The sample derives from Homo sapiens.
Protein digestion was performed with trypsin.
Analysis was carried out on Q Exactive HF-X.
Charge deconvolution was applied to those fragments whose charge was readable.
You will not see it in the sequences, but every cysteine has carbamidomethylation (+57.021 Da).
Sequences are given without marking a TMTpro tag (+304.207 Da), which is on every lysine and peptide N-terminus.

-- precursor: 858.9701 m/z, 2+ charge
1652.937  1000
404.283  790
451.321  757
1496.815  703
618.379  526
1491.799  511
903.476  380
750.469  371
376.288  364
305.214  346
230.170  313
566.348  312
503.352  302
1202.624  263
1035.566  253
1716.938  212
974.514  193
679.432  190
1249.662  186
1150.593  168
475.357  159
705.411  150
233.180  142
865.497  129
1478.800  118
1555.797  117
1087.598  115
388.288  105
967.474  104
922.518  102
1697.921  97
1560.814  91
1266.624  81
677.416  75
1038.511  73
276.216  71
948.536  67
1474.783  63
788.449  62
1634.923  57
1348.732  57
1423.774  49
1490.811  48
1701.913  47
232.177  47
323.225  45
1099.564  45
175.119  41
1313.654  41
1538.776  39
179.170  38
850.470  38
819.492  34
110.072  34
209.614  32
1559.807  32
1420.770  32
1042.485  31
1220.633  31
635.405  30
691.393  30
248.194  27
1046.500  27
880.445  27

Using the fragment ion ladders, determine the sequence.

The uncharged mass of the precursor at m/z 858.9701 (2+) is 1715.926 Da.

Take water plus a proton (19.018) as the start and read the y series from the C-terminus:
y1 451.321: +432.303 = K(+304.21)
y2 566.348: +115.027 = D
y3 679.432: +113.084 = L/I
y4 750.469: +71.037 = A
y5 865.497: +115.028 = D
y7 1099.564: +234.067 = a gap (could be M(+15.99) + S, in either order)
y9 1313.654: +214.090 = a gap (could be D + V, in either order)
From the end of the y ladder to the whole peptide (MH+): 403.28 = V with the terminal +304.21

b ladder as read from the N-terminus, with a proton (1.007) as the base:
b1 404.283: +403.276 = V with the terminal +304.21
b2 503.352: +99.069 = V
b3 618.379: +115.027 = D
b4 705.411: +87.032 = S
b6 967.474: +262.063 = a gap (could be D + M(+15.99), or M + M, in either order)
b7 1038.511: +71.037 = A
b9 1266.624: +228.113 = a gap (could be D + L/I, or E + V, or M + P, in either order)
Final b -> MH+ less water: 432.30 = K(+304.21)

Given the precursor mass, the b ion at 705.411 and the y ion at 865.497 break bonds that are 147.03 apart: M(+15.99)

The matched sequence, VVDSM(ox)DALDK, has a theoretical mass of 1715.926 Da. The ladders do not distinguish L from I.

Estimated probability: 0.99
Peak labels:
  305.21 cleaved tag
  376.29 a1
  404.28 b1
  451.32 y1
  475.36 a2
  503.35 b2
  566.35 y2
  618.38 b3
  677.42 a4
  679.43 y3
  705.41 b4
  750.47 y4
  788.45 b5-CH4SO
  865.50 y5
  903.48 b6-CH4SO
  948.54 y6-CH4SO
  967.47 b6
  974.51 b7-CH4SO
  1035.57 y7-CH4SO
  1038.51 b7
  1087.60 b8-CH4SO
  1099.56 y7
  1150.59 y8-CH4SO
  1202.62 b9-CH4SO
  1249.66 y9-CH4SO
  1266.62 b9
  1313.65 y9
  1716.94 precursor